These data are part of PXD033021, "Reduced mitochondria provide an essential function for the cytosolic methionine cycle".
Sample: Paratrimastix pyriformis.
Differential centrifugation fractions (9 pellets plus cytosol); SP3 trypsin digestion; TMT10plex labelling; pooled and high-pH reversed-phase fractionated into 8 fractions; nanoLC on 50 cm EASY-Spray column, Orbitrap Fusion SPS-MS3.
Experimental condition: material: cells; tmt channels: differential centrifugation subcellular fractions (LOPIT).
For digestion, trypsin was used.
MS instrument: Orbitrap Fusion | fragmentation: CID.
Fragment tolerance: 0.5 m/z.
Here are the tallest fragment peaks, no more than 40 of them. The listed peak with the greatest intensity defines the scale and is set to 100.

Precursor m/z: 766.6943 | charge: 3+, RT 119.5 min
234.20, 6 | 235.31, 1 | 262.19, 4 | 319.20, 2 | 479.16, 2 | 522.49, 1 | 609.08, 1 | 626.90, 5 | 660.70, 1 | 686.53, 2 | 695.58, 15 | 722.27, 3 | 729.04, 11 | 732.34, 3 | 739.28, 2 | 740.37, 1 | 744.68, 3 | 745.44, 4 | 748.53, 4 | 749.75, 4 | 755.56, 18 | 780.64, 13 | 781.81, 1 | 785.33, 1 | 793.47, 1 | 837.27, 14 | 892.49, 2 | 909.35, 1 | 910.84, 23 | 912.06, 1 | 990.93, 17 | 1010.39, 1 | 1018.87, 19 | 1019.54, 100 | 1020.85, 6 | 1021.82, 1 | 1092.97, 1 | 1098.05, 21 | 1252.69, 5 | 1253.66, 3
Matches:
1. NFGC[+57.0215]FLAVHPDYEPEFVTR, 0.99
Monoisotopic mass: 2297.0575 Da | Mass error: +1.5 ppm | Backbone bonds with an ion: 9 of 18 | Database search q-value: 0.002 | From protein: E3 ubiquitin-protein ligase HERC2 (PAPYR_6903, A0ABQ8UH86) | Observed mass: 2297.061 Da
Annotation: 748.53 y6+, 1252.69 y10+, 626.90 y10++, 695.58 y11++, 780.64 y13++, 837.27 y14++, 910.84 y15++, 990.93 y16++, 1018.87 y17++, 729.04 y18+++, 262.19 b2+, 686.53 y11-H2O++, 722.27 b6-NH3+, 234.20 a2+, 1253.66 y10+ iso1